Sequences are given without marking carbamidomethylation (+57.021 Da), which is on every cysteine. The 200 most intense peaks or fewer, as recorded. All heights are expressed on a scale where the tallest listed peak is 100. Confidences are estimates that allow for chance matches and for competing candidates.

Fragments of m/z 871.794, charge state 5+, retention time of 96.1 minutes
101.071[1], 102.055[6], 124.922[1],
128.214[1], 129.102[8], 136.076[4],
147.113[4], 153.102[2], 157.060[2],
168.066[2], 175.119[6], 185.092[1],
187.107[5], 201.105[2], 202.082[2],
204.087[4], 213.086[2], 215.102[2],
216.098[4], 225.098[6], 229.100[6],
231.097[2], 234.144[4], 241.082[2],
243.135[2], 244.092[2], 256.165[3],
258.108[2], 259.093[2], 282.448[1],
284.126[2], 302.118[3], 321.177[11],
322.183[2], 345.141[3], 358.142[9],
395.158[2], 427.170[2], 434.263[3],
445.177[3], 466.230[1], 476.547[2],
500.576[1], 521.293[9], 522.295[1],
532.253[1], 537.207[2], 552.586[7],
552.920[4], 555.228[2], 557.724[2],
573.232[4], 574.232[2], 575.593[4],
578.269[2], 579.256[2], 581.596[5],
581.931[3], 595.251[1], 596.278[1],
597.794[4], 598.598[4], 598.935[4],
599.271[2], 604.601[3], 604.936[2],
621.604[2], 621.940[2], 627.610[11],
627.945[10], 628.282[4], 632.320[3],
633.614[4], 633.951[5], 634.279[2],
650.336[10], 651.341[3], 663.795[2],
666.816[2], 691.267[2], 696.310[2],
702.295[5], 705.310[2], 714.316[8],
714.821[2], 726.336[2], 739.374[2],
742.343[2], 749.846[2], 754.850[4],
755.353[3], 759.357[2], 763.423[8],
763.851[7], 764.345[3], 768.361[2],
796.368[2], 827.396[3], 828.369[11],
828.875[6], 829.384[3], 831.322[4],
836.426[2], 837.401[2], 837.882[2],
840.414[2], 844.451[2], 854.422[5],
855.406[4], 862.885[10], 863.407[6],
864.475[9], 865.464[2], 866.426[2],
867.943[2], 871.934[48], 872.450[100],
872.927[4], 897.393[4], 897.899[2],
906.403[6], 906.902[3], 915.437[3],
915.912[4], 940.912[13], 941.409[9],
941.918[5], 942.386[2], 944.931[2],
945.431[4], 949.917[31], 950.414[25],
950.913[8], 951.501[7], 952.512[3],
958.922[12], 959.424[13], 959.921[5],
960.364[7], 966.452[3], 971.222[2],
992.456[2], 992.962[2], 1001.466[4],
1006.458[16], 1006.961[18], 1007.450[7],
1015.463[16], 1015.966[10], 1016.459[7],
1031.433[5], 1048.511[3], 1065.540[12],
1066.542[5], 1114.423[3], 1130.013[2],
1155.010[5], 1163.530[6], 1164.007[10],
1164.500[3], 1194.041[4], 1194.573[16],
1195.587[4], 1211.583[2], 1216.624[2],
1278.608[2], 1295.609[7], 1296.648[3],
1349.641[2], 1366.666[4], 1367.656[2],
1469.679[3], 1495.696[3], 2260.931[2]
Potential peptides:
* SHSTYDHVRDQTVESSSLPMESQEEEATENSTLESLSSK - 99%
Chemical formula: C177H280N50O76S
Share of listed intensity explained: 51%
Source protein: Metabotropic glycine receptor (Gpr158, Q8C419)
Protein positions: 817-855
Residues whose order the peaks leave open: S1-H2, S3-D6, H7-Q11, P19-E21, S22-E25, A27-T28
Marked peaks: 147.113 (y(1)) | 234.144 (y(2)) | 321.177 (y(3)) | 434.263 (y(4)) | 521.293 (y(5)) | 650.336 (y(6)) | 763.423 (y(7)) | 864.475 (y(8)) | 951.501 (y(9)) | 1065.540 (y(10)) | 1194.573 (y(11)) | 597.794 (y(11)(2+)) | 1366.666 (y(13)) | 1495.696 (y(14)) | 1163.530 (y(21)(2+)) | 225.098 (b(2)) | 691.267 (b(6)) | 663.795 (b(11)(2+)) | 714.316 (b(12)(2+)) | 476.547 (b(12)(3+)) | 763.851 (b(13)(2+)) | 828.369 (b(14)(2+)) | 552.586 (b(14)(3+)) | 581.596 (b(15)(3+)) | 958.922 (b(17)(2+)) | 1015.463 (b(18)(2+)) | 1194.041 (b(21)(2+)) | 796.368 (b(21)(3+)) | 129.102 (y(1)-H2O) | 632.320 (y(6)-H2O) | 1048.511 (y(10)-NH3) | 1278.608 (y(12)-NH3) | 1349.641 (y(13)-NH3) | 1155.010 (y(21)-NH3(2+)) | 705.310 (b(12)-H2O(2+)) | 754.850 (b(13)-H2O(2+)) | 862.885 (b(15)-H2O(2+)) | 906.403 (b(16)-H2O(2+)) | 949.917 (b(17)-H2O(2+)) | 1006.458 (b(18)-H2O(2+)) | 201.105 (internal PM-CO) | 202.082 (internal NS) | 213.086 (internal TE-H2O) | 216.098 (internal SQ) | 229.100 (internal PM) | 231.097 (internal TE) | 241.082 (internal EE-H2O) | 243.135 (internal LE) | 244.092 (internal DQ) | 258.108 (internal QE) | 259.093 (internal EE) | 345.141 (internal DQT) | 358.142 (internal PME) | 445.177 (internal PMES) | 573.232 (internal PMESQ) | 101.071 (immonium Q) | 102.055 (immonium E) | 136.076 (immonium Y) | 322.183 (y(3) M+1) | 522.295 (y(5) M+1) | 552.920 (b(14)(3+) M+1) | 574.232 (internal PMESQ M+1) | 581.931 (b(15)(3+) M+1) | 651.341 (y(6) M+1) | 714.821 (b(12)(2+) M+1) | 755.353 (b(13)-H2O(2+) M+1) | 828.875 (b(14)(2+) M+1) | 906.902 (b(16)-H2O(2+) M+1) | 950.414 (b(17)-H2O(2+) M+1) | 950.913 (b(17)-H2O(2+) M+2) | 952.512 (y(9) M+1) | 959.424 (b(17)(2+) M+1) | 959.921 (b(17)(2+) M+2) | 1006.961 (b(18)-H2O(2+) M+1) | 1015.966 (b(18)(2+) M+1) | 1016.459 (b(18)(2+) M+2) | 1066.542 (y(10) M+1) | 1195.587 (y(11) M+1)

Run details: Species sampled: Mus musculus. Sample conditions: genotype: wild type; material: forebrain; extract: integral membrane fraction (carbonate-extracted); time: adult. Cleaved with trypsin.